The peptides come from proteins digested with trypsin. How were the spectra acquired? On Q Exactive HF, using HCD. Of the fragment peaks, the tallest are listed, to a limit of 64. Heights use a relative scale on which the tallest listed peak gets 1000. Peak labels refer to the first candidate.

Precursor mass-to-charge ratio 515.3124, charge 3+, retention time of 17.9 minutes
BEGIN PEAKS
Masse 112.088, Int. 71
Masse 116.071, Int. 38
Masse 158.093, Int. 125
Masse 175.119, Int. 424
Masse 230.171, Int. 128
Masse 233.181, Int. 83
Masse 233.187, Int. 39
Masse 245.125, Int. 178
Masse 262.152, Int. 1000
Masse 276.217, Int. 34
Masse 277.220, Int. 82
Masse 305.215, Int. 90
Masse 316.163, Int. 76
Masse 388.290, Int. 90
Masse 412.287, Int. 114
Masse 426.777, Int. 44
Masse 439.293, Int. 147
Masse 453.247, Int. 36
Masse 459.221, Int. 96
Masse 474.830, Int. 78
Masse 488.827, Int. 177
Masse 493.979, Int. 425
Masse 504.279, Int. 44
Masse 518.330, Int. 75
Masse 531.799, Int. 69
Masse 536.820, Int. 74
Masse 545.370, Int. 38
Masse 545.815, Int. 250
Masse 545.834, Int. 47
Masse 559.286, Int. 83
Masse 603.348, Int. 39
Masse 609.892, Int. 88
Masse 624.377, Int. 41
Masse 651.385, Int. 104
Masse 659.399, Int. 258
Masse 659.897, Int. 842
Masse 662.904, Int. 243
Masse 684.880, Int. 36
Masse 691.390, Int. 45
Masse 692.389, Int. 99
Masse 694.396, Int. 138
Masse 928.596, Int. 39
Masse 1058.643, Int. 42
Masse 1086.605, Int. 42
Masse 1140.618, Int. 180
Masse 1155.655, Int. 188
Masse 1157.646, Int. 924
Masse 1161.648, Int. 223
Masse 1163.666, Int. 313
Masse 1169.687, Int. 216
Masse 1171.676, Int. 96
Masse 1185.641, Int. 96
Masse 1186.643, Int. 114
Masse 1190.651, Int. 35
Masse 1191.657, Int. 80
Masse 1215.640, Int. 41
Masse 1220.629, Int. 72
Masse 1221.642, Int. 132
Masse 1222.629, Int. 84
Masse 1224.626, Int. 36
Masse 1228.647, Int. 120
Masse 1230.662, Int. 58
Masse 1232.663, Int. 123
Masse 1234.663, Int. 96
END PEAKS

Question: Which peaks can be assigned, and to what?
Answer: 175.119 y1 +R; 262.152 y2 +S; 504.279 y4 +IE; 603.348 y5 +V; 518.330 y6^2 +K(+304.21); 158.093 y1-NH3; 245.125 y2-NH3; 493.979 prec-CH4SO^3; 112.088 immonium R-NH3; 305.215 whole tag

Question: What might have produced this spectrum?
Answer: (+304.21)-GM(+15.99)K(+304.21)VIESR
Confidence: very strong

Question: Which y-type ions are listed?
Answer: y1, y2, y4, y5 and y6.

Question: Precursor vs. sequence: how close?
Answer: The mass error is +6.8 ppm, as the calculated m/z is 515.3089.

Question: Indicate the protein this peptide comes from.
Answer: Tropomyosin alpha-1 chain (Tpm1, P58771), residues 126 to 133.

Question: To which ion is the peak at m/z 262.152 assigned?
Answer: The peak at m/z 262.152 is y2: the last 2 residues (SR), charge 1+.